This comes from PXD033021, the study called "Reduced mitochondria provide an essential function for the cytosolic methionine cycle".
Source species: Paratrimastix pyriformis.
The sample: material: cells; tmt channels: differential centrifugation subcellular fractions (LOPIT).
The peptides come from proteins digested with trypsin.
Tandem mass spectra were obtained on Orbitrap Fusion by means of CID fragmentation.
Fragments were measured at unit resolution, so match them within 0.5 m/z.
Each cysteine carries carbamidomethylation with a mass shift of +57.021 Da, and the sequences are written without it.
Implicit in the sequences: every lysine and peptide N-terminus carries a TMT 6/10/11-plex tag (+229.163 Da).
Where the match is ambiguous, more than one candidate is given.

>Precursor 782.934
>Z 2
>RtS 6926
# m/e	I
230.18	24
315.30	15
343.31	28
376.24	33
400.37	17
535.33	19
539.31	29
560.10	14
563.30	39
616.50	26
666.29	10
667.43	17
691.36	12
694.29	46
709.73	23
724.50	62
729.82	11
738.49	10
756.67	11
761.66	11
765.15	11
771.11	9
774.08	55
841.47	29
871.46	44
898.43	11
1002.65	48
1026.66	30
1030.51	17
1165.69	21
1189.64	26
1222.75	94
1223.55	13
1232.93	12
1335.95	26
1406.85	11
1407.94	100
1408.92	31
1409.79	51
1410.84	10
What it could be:
#1 IGYMFGQYK (confidence 99%)
PTMs: only the fixed ones
Formula: C69[13C]8H115N13[15N]2O17S
Calculated monoisotopic mass: 1563.8525 Da
Share of listed intensity explained: 60%
Precursor neutral mass: 1563.853 Da
Residues whose order the peaks leave open: none
Assigned peaks:
y1 +K: 376.24
y2 +Y: 539.31
y3 +Q: 667.43
y4 +G: 724.50
y5 +F: 871.46
y6 +M: 1002.65
y7 +Y: 1165.69
y8 +G: 1222.75
b1 +I: 343.31
b2 +G: 400.37
b3 +Y: 563.30
b4 +M: 694.29
b5 +F: 841.47
b6 +G: 898.43
b7 +Q: 1026.66
b8 +Y: 1189.64
a1: 315.30
a3: 535.33
parent-H2O++: 774.08